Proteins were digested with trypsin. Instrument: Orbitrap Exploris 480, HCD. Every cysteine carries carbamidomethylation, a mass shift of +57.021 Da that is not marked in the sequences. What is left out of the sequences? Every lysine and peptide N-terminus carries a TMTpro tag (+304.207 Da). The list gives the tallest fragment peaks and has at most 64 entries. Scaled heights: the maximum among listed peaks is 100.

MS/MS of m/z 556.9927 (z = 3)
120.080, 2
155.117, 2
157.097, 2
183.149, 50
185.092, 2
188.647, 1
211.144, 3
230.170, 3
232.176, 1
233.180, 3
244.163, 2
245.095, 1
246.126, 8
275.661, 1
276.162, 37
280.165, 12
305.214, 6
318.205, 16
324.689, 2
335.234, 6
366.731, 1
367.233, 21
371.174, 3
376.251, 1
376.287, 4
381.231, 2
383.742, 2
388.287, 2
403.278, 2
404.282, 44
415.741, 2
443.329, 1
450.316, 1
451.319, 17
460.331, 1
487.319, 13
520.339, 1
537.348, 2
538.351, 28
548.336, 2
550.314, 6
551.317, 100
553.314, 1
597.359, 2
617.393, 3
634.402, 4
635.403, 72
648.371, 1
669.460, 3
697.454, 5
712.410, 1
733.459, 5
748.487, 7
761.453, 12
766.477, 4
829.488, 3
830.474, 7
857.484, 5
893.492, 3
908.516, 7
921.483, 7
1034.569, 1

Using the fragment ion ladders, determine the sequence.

For the precursor at m/z 556.9927 in charge state 3+, the neutral mass is 1667.956 Da.

y ions read from the C-terminal end; the starting point is water plus a proton (19.018):
y1 451.319: +432.301 = K(+304.21)
y2 538.351: +87.032 = S
y3 635.403: +97.052 = P
y4 748.487: +113.084 = L/I
y5 908.516: +160.029 = C(+57.02)
Mass difference, last y ion to MH+: 760.45 = residues left unassigned

b series, reading in from the N-terminus, initial value a proton (1.007):
b1 404.282: +403.275 = V with the terminal +304.21
b2 551.317: +147.035 = M(+15.99)
b3 648.371: +97.054 = P
b4 761.453: +113.082 = L/I
b5 921.483: +160.030 = C(+57.02)
b6 1034.569: +113.086 = L/I
From the final b ion to the whole peptide (MH+ minus water): 616.38 = residues left unassigned

The matched peptide reads VM[+15.9949]PICLPSK and has a calculated mass of 1667.960 Da. These steps cannot tell L from I.

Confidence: 99%
Fragment annotation: {"internal PS-CO": 157.097, "internal PI-CO": 183.149, "internal PS": 185.092, "internal PI": 211.144, "internal M[+15.9949]P": 245.095, "cleaved tag": 305.214, "y3++": 318.205, "internal PIC": 371.174, "a1": 376.287, "b1": 404.282, "y1": 451.319, "b2-CH4SO": 487.319, "y2-H2O": 520.339, "y2": 538.351, "b2": 551.317, "y3-H2O": 617.393, "y3": 635.403, "b3": 648.371, "b4-CH4SO": 697.454, "a4": 733.459, "y4": 748.487, "b4": 761.453, "b5-CH4SO": 857.484, "a5": 893.492, "y5": 908.516, "b5": 921.483, "b6": 1034.569}